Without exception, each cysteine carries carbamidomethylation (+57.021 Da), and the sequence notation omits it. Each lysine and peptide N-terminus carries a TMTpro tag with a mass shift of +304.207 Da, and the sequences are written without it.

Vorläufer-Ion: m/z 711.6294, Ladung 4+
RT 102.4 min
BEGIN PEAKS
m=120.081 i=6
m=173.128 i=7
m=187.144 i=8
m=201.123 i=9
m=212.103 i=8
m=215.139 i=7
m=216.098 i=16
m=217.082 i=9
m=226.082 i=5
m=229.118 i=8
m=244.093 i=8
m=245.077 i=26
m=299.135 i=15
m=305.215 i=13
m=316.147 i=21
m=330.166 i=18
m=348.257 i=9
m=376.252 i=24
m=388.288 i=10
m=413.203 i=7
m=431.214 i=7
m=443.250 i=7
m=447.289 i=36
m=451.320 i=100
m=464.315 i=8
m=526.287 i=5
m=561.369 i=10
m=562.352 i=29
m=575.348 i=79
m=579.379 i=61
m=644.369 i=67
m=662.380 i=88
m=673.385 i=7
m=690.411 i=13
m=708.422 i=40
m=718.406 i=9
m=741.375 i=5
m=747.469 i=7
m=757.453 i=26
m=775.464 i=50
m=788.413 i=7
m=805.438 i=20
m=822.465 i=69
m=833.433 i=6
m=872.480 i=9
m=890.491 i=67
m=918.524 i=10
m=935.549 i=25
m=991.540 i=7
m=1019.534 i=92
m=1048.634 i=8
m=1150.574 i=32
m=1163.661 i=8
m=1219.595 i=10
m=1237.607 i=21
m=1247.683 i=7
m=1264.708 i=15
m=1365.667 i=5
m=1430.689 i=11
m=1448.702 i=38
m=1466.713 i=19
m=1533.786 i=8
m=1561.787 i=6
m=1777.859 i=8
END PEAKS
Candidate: AAQSLDEMSQTITDLLNEQK
Confidence: 99%
Other candidates: -
Mods: only the fixed ones
Mass error: +0.2 ppm
Intensity explained: 91%
From protein: RB1-inducible coiled-coil protein 1 (Rb1cc1, D3ZHK4)
Order not fixed by the main ion series: none
Matched peaks: 451.320: y1, 579.379: y2, 708.422: y3, 822.465: y4, 935.549: y5, 1048.634: y6, 1163.661: y7, 1264.708: y8, 376.252: b1, 447.289: b2, 575.348: b3, 662.380: b4, 775.464: b5, 890.491: b6, 1019.534: b7, 1150.574: b8, 1237.607: b9, 1365.667: b10, 1466.713: b11, 561.369: y2-H2O, 562.352: y2-NH3, 690.411: y3-H2O, 805.438: y4-NH3, 918.524: y5-NH3, 1247.683: y8-NH3, 644.369: b4-H2O, 757.453: b5-H2O, 872.480: b6-H2O, 1219.595: b9-H2O, 1448.702: b11-H2O, 1561.787: b12-H2O, 1777.859: b14-H2O, 348.257: a1, 747.469: a5, 991.540: a7, 173.128: internal SL-CO, 187.144: internal TI-CO, 201.123: internal SL, 215.139: internal TI, 216.098: internal QS, 217.082: internal TD, 226.082: internal NE-H2O, 229.118: internal LD, 244.093: internal NE, 245.077: internal DE, 330.166: internal ITD, 431.214: internal TITD, 443.250: internal ITDL, 305.215: intact tag

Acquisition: Sample source (organism): Rattus norvegicus. Sample conditions: material: hippocampus; time: aged (70 weeks old at start); tmt mix: ethanol gavage and water gavage rats; fraction: 4. For digestion, trypsin was used. The peptides were measured on Q Exactive HF.